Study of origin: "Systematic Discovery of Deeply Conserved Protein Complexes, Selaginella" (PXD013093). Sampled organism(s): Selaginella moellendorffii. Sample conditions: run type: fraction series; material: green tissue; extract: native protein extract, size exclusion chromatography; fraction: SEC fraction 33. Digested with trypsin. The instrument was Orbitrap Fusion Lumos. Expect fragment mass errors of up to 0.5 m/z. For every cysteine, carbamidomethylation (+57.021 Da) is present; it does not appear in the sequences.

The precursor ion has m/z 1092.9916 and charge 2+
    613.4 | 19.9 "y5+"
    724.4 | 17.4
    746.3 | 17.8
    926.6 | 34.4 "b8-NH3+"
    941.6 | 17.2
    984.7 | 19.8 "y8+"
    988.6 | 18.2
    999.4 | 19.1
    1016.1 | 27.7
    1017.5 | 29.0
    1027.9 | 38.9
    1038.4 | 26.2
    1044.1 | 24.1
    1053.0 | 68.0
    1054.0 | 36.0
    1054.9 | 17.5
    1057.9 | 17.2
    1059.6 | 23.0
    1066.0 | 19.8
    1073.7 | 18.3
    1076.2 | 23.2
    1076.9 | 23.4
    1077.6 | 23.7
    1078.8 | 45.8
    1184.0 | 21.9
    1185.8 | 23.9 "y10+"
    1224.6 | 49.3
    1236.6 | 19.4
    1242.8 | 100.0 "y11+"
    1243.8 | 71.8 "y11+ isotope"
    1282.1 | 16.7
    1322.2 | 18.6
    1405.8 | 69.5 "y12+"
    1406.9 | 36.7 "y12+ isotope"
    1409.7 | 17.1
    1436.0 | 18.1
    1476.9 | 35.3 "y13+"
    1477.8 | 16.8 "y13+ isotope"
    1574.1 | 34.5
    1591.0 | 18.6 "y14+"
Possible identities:
* GNFLYNAYGSNGQWGFFDK, high
Formula: C103H133N25O29
Theoretical neutral mass: 2183.9701 Da
Backbone bonds with an ion: 7 of 18
Neutral mass: 2183.969 Da